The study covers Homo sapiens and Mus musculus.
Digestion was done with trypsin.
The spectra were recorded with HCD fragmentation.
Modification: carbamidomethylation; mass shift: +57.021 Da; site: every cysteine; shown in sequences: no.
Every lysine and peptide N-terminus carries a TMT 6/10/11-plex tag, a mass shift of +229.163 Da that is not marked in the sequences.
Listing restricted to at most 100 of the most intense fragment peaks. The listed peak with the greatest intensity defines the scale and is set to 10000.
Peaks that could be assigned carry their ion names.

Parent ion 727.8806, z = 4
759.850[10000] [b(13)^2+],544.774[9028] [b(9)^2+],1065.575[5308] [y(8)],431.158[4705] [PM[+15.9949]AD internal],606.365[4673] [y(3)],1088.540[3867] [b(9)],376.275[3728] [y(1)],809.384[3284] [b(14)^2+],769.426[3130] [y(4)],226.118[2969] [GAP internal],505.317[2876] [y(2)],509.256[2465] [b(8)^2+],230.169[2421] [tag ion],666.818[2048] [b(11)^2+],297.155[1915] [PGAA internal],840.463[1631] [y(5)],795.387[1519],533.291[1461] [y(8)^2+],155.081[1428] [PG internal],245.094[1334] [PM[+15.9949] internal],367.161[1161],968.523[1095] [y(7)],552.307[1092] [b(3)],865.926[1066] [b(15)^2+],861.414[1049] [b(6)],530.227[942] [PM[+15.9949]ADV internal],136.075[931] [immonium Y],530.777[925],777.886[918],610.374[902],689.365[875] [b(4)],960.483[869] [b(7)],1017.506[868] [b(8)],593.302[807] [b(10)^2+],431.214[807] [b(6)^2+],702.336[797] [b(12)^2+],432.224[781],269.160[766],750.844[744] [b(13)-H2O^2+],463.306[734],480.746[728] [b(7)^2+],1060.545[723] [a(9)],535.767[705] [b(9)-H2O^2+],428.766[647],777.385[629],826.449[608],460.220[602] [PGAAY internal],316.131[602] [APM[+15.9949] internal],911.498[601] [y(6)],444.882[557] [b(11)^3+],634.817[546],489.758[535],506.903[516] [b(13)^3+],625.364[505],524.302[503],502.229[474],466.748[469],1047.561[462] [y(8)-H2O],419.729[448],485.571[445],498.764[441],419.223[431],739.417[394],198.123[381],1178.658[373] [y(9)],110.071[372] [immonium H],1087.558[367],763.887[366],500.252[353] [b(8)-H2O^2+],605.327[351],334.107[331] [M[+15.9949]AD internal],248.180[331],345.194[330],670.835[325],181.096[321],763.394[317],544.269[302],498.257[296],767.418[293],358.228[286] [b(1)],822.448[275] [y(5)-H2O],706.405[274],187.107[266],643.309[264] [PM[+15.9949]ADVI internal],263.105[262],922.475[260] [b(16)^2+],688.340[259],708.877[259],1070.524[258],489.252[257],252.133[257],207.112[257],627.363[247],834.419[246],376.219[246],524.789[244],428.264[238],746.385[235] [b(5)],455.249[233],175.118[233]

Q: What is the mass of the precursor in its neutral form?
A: Neutral mass = 4 × (m/z − 1.00728) = 2907.493 Da.

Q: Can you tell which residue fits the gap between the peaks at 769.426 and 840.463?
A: Difference 71.037, in line with alanine (A) (residue mass 71.037).

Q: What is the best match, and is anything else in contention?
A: QGHHGDVGAPM[+15.9949]ADVILPGAAYTEK (almost certain, 98%)

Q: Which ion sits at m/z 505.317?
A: What appears at m/z 505.317 is y(2), namely the last 2 residues (EK), charge 1+.